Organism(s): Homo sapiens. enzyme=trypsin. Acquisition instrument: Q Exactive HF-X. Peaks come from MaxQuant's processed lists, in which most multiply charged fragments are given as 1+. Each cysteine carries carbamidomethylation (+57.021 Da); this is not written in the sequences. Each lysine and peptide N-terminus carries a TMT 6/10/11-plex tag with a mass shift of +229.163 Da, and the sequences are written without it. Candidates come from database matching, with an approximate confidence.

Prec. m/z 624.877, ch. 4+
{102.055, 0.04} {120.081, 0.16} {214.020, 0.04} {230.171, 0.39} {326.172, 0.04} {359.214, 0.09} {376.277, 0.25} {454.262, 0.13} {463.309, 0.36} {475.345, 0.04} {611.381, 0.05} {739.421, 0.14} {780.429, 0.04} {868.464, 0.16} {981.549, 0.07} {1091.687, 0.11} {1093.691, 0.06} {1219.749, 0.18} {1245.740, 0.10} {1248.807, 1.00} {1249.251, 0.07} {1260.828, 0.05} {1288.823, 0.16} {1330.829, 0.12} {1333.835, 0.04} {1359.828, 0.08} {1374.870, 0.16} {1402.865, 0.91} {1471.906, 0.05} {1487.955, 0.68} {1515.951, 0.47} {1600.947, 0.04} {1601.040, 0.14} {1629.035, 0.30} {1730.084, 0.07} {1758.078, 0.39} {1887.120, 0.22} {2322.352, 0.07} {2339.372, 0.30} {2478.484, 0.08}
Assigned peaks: 102.055 (imm(E)) | 120.081 (imm(F)) | 230.171 (tag ion) | 376.277 (y1) | 463.309 (y2) | 739.421 (y4) | 868.464 (y5) | 981.549 (y6) | 1260.828 (a5) | 1288.823 (b5) | 1374.870 (a6) | 1402.865 (b6) | 1487.955 (a7) | 1515.951 (b7) | 1601.040 (a8) | 1629.035 (b8) | 1730.084 (a9) | 1758.078 (b9) | 1887.120 (b10)
Matches:
#1 NKTKENILEEFSK	0.99
Modified residues: only the fixed ones
Molecular formula: C101[13C]16H194N22[15N]4O32
Bonds covered: 8 of 12
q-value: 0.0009
Species: Homo sapiens